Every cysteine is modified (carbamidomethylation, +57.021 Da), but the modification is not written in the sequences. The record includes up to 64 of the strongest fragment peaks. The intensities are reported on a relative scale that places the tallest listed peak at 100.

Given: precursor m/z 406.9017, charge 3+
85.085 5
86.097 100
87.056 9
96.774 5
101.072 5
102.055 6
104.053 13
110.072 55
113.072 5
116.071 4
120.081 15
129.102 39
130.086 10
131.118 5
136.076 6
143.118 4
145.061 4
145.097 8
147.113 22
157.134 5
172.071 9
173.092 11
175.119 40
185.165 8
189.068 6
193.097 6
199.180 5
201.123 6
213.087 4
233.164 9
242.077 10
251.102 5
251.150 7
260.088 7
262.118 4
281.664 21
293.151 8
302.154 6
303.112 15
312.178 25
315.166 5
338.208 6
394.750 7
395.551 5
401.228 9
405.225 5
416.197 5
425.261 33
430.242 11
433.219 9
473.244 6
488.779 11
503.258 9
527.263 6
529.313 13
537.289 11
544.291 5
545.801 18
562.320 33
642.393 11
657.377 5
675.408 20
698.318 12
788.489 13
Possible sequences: {"KNGMLLHIHR": "near certain, 99%"}
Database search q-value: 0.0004
Measured neutral mass: 1217.683 Da
Stretches of unproven order: G3-M4
What each peak is:
85.085 5 ?
86.097 100 imm(L/I)
87.056 9 imm(N)
96.774 5 ?
101.072 5 ?
102.055 6 ?
104.053 13 imm(M)
110.072 55 imm(H)
113.072 5 b2-H2O++
116.071 4 ?
120.081 15 ?
129.102 39 ?
130.086 10 ?
131.118 5 ?
136.076 6 ?
143.118 4 ?
145.061 4 ?
145.097 8 ?
147.113 22 ?
157.134 5 ?
172.071 9 internal-NG
173.092 11 ?
175.119 40 y1+
185.165 8 ?
189.068 6 internal-GM
193.097 6 ?
199.180 5 ?
201.123 6 ?
213.087 4 ?
233.164 9 ?
242.077 10 ?
251.102 5 ?
251.150 7 internal-LH
260.088 7 ?
262.118 4 ?
281.664 21 y4++
293.151 8 ?
302.154 6 internal-GML
303.112 15 internal-NGM
312.178 25 y2+
315.166 5 ?
338.208 6 y5++
394.750 7 y6++
395.551 5 ?
401.228 9 parent-NH3+++
405.225 5 ?
416.197 5 internal-NGML
425.261 33 y3+
430.242 11 ?
433.219 9 ?
473.244 6 ?
488.779 11 y8++
503.258 9 ?
527.263 6 b5-NH3+
529.313 13 ?
537.289 11 y9-NH3++
544.291 5 b5+
545.801 18 y9++
562.320 33 y4+
642.393 11 ?
657.377 5 b6+
675.408 20 y5+
698.318 12 ?
788.489 13 y6+

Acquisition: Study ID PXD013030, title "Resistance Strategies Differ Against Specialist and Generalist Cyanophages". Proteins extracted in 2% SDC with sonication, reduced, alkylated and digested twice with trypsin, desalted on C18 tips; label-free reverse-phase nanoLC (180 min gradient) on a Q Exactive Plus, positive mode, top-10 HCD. Sample conditions: organism: Synechococcus; treatment: cyanophage infection. The proteins had been digested by trypsin. Fragmentation type: HCD.